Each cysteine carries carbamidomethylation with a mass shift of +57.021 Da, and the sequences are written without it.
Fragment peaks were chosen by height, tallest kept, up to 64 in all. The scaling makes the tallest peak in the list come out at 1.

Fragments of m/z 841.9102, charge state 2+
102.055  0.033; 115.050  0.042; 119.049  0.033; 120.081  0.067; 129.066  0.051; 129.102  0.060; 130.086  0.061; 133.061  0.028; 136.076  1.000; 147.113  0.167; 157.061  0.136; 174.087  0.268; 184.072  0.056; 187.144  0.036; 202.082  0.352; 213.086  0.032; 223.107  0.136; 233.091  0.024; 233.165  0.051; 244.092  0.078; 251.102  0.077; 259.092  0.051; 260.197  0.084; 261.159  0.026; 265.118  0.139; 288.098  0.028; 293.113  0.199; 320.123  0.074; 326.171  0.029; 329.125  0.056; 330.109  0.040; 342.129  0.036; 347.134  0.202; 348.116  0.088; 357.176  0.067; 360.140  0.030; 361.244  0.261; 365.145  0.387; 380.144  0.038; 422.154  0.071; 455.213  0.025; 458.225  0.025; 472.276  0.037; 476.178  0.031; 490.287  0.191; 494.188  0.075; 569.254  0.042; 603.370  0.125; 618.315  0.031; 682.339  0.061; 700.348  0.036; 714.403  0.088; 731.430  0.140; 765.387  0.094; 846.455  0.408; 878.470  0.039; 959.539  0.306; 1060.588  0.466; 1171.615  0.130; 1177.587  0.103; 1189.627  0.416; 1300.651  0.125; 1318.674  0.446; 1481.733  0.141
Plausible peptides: {"NSYEETLDQLETLK": "confident"}
Modifications: none
Calculated monoisotopic mass: 1681.8047 Da
Error: +0.7 ppm
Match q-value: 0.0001
Precursor neutral mass: 1681.806 Da
Order taken from the database: N1-S2
Fragment ions: 102.055 (Imm-E), 129.102 (y1-H2O), 130.086 (y1-NH3), 136.076 (Imm-Y), 147.113 (y1), 174.087 (a2), 184.072 (b2-H2O), 202.082 (b2), 223.107 (int(SY-CO)), 233.091 (int(SY-H2O)), 244.092 (int(DQ)), 251.102 (int(SY)), 259.092 (int(EE)), 260.197 (y2), 265.118 (int(YE-CO)), 293.113 (int(YE)), 342.129 (int(EET-H2O)), 347.134 (b3-H2O), 348.116 (b3-NH3), 357.176 (int(LDQ)), 360.140 (int(EET)), 361.244 (y3), 365.145 (b3), 380.144 (int(SYE)), 422.154 (int(YEE)), 458.225 (int(TLDQ)), 472.276 (y4-H2O), 476.178 (b4-H2O), 490.287 (y4), 494.188 (b4), 603.370 (y5), 714.403 (y6-NH3), 731.430 (y6), 846.455 (y7), 959.539 (y8), 1060.588 (y9), 1171.615 (y10-H2O), 1189.627 (y10), 1300.651 (y11-H2O), 1318.674 (y11), 1481.733 (y12)

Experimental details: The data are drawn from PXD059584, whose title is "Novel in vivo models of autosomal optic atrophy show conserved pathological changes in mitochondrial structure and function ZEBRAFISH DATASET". Source species: Danio rerio. The study tests how loss of Opa1, the gene behind autosomal optic atrophy, affects mitochondrial proteins in vivo, using zebrafish opa1 crispant larvae. Heads of opa1 crispant and buffer-injected control larvae at about 123 hours post fertilisation were compared by label-free proteomics. Digestion: trypsin. Mass spectrometer used: Q Exactive. The software merged each recognised isotope cluster into one peak at charge 1.